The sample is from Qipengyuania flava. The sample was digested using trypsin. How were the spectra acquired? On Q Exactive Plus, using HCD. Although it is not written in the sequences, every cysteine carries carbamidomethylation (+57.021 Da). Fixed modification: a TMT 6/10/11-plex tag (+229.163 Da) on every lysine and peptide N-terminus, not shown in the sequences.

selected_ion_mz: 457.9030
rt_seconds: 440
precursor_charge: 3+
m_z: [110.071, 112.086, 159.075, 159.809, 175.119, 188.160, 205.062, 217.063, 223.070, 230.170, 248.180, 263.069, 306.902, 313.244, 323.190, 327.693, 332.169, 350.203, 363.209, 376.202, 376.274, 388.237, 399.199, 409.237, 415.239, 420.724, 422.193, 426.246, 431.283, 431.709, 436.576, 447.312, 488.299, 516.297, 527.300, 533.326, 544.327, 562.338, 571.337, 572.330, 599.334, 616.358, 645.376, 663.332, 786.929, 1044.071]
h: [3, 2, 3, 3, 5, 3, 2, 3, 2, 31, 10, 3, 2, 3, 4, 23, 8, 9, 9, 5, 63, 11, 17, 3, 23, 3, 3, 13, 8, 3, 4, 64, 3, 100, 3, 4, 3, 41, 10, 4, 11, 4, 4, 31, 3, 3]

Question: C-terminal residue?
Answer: That is lysine (K).

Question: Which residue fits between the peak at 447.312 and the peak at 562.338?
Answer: The gap amounts to 115.026; the matching residue is aspartate (D) at residue mass 115.027.

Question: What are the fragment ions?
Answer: 376.274 (y1); 447.312 (y2); 562.338 (y3); 388.237 (b2); 516.297 (b4); 663.332 (b5); 544.327 (y3-H2O); 645.376 (y4-CH4SO); 599.334 (b5-CH4SO); 431.283 (a3); 488.299 (a4); 205.062 (int GM(ox)); 263.069 (int M(ox)D); 230.170 (tag ion)

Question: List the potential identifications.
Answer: TGAGM(ox)M(ox)DAK, high

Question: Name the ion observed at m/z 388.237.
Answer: m/z 388.237 represents b2, namely the first 2 residues (TG), charge 1+.

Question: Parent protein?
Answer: Elongation factor Ts (tsf, A0A5P6NBB8), residues 16 to 24.

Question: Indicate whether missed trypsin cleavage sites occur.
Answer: There are none.

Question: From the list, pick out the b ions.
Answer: b2, b4 and b5.